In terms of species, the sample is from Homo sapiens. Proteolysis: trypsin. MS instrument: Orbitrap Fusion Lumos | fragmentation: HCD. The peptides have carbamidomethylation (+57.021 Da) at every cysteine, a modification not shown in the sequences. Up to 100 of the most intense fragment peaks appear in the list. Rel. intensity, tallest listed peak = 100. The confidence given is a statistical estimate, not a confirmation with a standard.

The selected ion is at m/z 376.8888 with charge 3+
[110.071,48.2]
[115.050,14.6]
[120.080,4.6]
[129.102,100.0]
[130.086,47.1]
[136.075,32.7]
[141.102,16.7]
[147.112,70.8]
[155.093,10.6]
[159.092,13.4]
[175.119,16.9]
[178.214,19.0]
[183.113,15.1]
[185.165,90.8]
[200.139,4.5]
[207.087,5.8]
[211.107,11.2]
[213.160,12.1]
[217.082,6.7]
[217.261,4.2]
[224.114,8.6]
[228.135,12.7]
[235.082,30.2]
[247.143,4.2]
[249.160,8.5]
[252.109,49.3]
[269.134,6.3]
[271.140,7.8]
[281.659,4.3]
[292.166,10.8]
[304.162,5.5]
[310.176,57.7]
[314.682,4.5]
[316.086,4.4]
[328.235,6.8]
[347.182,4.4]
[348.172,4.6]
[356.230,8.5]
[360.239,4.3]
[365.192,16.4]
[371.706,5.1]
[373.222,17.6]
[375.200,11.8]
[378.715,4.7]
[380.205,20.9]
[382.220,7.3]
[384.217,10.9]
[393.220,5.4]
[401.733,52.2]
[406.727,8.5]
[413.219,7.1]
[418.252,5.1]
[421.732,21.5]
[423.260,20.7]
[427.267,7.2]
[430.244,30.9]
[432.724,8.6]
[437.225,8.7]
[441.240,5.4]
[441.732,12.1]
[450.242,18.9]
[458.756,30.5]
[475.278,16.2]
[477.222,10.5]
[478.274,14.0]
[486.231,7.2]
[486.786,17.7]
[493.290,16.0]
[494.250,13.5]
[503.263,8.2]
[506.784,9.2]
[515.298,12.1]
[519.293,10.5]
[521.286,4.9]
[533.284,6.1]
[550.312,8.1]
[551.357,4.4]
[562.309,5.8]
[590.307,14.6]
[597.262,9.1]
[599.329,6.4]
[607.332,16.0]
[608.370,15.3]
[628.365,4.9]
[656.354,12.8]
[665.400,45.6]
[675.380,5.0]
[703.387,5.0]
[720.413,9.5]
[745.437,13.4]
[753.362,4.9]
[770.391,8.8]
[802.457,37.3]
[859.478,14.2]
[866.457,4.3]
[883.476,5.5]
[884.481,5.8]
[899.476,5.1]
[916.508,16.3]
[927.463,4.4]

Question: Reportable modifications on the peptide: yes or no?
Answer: Yes. Present: a diglycine remnant of ubiquitin on K5.

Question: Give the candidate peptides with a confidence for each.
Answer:
1. VINHK[+114.0429]LYK | confident, 99%

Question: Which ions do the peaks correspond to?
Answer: 110.07 -> imm. H; 129.10 -> y1-H2O; 130.09 -> y1-NH3; 136.08 -> imm. Y; 147.11 -> y1; 185.17 -> a2; 213.16 -> b2; 292.17 -> y2-H2O; 310.18 -> y2; 365.19 -> internal-INH; 393.22 -> y5-NH3++; 401.73 -> y5++; 423.26 -> y3; 450.24 -> y6-NH3++; 458.76 -> y6++; 493.29 -> internal-HK[+114.0429]L; 494.25 -> internal-NHK[+114.0429]; 506.78 -> y7-NH3++; 515.30 -> y7++; 519.29 -> internal-K[+114.0429]LY; 607.33 -> internal-INHK[+114.0429]; 656.35 -> internal-HK[+114.0429]LY; 665.40 -> y4; 802.46 -> y5; 899.48 -> y6-NH3; 916.51 -> y6

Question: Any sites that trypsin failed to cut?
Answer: No missed sites.

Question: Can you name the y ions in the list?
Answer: y1, y2, y3, y4, y5, y6 and y7.